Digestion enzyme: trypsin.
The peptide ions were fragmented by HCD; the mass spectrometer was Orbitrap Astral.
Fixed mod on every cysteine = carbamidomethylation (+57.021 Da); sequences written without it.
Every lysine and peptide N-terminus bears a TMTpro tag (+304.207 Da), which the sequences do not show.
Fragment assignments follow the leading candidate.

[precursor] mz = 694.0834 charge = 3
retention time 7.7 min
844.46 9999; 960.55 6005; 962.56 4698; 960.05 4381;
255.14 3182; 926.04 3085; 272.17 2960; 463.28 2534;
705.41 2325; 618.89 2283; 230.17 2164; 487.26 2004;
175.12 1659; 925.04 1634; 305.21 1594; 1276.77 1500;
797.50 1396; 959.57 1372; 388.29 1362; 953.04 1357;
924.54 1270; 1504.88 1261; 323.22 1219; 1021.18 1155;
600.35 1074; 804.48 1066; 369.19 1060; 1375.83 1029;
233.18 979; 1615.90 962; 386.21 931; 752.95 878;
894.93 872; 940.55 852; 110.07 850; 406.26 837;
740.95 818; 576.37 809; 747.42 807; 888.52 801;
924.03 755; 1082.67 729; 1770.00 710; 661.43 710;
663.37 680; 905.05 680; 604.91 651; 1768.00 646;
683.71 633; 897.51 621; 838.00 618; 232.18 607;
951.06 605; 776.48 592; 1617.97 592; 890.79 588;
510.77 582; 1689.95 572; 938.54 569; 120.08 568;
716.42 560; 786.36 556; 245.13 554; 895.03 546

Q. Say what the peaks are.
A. 120.08 (F immonium), 175.12 (y1), 245.13 (int. PF), 255.14 (y2-NH3), 272.17 (y2), 305.21 (whole tag), 369.19 (y3-NH3), 386.21 (y3), 406.26 (b1), 463.28 (b2), 487.26 (y4), 576.37 (b3), 600.35 (y5), 618.89 (b6++), 705.41 (b4), 740.95 (b8++), 747.42 (y6), 752.95 (y10++), 776.48 (a5), 797.50 (b9++), 804.48 (b5), 838.00 (y12++), 844.46 (y7), 905.05 (b11++), 1276.77 (y8), 1375.83 (y9), 1504.88 (y10), 1617.97 (y11)

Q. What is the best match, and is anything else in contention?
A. TGLEVKPFITNPR
Confidence: almost certain

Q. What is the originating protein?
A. Aspartoacylase (ASPA, P45381), residues 44 to 56.

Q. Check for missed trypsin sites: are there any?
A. It has none.

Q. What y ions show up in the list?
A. y1, y2, y3, y4, y5, y6, y7, y8, y9, y10, y11 and y12.

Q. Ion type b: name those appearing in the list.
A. b1, b2, b3, b4, b5, b6, b8, b9 and b11.